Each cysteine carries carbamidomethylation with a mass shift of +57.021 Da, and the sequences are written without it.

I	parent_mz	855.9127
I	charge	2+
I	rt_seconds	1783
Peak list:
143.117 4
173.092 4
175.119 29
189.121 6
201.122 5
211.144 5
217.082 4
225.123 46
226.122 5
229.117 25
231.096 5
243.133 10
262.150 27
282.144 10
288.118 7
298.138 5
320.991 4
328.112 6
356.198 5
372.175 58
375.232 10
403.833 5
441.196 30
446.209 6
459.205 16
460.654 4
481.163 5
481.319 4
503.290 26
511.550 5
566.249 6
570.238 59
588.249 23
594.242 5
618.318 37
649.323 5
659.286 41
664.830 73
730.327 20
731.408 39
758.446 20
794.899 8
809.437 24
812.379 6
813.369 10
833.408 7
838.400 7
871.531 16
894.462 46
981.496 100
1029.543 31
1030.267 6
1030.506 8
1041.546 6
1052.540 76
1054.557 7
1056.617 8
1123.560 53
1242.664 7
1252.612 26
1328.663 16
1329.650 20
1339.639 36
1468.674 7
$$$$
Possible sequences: {"[Acetyl]-TVESEAASYLDQISR": "confident"}
Formula: C72H115N19O29 | Monoisotopic mass: 1709.8108 Da | Share of listed intensity explained: 69% | Bonds covered: 13 of 14 | Protein's organism: Homo sapiens | Observed mass: 1709.811 Da | Order not fixed by the main ion series: T1-V2
Fragment ions:
- y1, 175.119
- int IS, 201.122
- int ES, 217.082
- b2-H2O, 225.123
- int VE, 229.117
- b2, 243.133
- y2, 262.150
- int SEA, 288.118
- b3, 372.175
- y3, 375.232
- b4-H2O, 441.196
- b4, 459.205
- y4, 503.290
- b5-H2O, 570.238
- b5, 588.249
- y5, 618.318
- b6, 659.286
- b7, 730.327
- y6, 731.408
- y7, 894.462
- y8, 981.496
- y9, 1052.540
- y10, 1123.560
- y11, 1252.612
- y12, 1339.639
- y13, 1468.674

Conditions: Taxonomy: Homo sapiens. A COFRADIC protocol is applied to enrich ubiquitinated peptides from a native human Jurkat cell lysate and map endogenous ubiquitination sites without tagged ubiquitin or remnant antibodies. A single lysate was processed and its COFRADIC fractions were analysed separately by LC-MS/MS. Sample details: run type: fraction series; strain: Jurkat; material: cell lysate; extract: ubiquitinated peptides (COFRADIC enrichment); method: Q Exactive. Protease used: trypsin. Fragmentation by HCD.